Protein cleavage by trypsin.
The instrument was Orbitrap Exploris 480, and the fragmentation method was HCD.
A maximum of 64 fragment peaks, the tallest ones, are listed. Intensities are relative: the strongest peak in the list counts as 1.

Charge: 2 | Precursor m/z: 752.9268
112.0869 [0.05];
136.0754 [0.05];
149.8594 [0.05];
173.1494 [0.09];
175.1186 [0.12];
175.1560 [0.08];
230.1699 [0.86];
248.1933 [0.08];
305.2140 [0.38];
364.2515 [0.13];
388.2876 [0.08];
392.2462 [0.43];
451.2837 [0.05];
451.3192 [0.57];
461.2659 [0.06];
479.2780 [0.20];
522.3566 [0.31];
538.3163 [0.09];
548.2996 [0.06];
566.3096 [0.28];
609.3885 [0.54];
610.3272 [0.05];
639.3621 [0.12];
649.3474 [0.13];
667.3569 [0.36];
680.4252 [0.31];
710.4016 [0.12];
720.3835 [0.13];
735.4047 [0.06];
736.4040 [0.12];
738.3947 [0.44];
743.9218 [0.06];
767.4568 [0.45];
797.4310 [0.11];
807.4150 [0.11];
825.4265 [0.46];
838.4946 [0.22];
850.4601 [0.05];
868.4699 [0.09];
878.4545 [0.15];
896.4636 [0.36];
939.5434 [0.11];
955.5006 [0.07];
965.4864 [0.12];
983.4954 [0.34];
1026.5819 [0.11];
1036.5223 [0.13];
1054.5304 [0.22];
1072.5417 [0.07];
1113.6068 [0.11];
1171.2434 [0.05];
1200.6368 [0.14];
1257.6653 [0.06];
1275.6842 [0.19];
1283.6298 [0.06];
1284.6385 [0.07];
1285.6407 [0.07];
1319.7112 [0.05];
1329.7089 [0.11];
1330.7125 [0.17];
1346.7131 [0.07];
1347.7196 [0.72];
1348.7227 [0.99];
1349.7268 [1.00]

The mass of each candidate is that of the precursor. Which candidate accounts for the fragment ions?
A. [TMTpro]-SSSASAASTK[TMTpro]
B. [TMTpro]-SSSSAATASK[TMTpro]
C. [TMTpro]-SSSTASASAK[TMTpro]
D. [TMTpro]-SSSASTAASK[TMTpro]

(C)

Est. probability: 99%
Peaks accounted for: 305.21 tag ion | 364.25 a1 | 392.25 b1 | 451.28 a2 | 451.32 y1 | 461.27 b2-H2O | 479.28 b2 | 522.36 y2 | 538.32 a3 | 548.30 b3-H2O | 566.31 b3 | 609.39 y3 | 639.36 a4 | 649.35 b4-H2O | 667.36 b4 | 680.43 y4 | 710.40 a5 | 720.38 b5-H2O | 738.39 b5 | 743.92 parent-H2O^2+ | 767.46 y5 | 797.43 a6 | 807.42 b6-H2O | 825.43 b6 | 838.49 y6 | 868.47 a7 | 878.45 b7-H2O | 896.46 b7 | 939.54 y7 | 955.50 a8 | 965.49 b8-H2O | 983.50 b8 | 1026.58 y8 | 1036.52 b9-H2O | 1054.53 b9 | 1113.61 y9